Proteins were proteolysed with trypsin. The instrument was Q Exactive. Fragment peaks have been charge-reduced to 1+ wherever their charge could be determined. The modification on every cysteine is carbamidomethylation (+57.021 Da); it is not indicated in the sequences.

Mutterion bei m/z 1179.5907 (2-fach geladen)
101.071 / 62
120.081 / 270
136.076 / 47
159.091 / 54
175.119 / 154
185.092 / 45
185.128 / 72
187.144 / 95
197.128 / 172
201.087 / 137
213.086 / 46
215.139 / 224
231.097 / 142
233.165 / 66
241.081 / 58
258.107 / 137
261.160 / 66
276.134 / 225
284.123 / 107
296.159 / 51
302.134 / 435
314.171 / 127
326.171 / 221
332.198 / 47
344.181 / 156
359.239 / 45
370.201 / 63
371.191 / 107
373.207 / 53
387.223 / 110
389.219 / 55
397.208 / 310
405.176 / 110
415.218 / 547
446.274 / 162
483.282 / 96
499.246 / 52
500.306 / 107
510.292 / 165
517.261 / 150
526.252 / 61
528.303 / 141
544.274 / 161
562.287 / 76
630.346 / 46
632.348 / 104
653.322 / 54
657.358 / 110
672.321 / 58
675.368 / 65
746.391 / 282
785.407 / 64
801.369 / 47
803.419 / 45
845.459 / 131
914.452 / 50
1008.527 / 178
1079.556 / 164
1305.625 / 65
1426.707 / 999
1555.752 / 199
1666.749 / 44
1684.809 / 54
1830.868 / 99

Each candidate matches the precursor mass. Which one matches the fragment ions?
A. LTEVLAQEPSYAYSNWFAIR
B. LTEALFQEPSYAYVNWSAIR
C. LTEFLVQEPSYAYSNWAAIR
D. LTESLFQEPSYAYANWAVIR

Candidate B, LTEALFQEPSYAYVNWSAIR. Matched ions (b and y): 4 for A, 17 for B, 4 for C and 3 for D.

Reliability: 99%
Annotated peaks: 101.071 [Imm-Q] | 120.081 [Imm-F] | 136.076 [Imm-Y] | 159.091 [Imm-W] | 175.119 [y1] | 185.092 [PS internal] | 185.128 [AL internal] | 187.144 [a2] | 197.128 [b2-H2O] | 201.087 [EA internal] | 213.086 [TE-H2O internal] | 215.139 [b2] | 231.097 [TE internal] | 233.165 [LF-CO internal] | 258.107 [QE internal] | 261.160 [LF internal] | 276.134 [FQ internal] | 284.123 [TEA-H2O internal] | 296.159 [EAL-H2O internal] | 302.134 [TEA internal] | 314.171 [EAL internal] | 326.171 [b3-H2O] | 332.198 [ALF internal] | 344.181 [b3] | 359.239 [y3] | 387.223 [a4] | 389.219 [LFQ internal] | 397.208 [b4-H2O] | 405.176 [FQE internal] | 415.218 [b4] | 446.274 [y4] | 500.306 [a5] | 510.292 [b5-H2O] | 528.303 [b5] | 632.348 [y5] | 657.358 [b6-H2O] | 675.368 [b6] | 746.391 [y6] | 785.407 [b7-H2O] | 803.419 [b7] | 845.459 [y7] | 914.452 [b8-H2O] | 1008.527 [y8] | 1079.556 [y9] | 1426.707 [y12] | 1555.752 [y13] | 1830.868 [y15]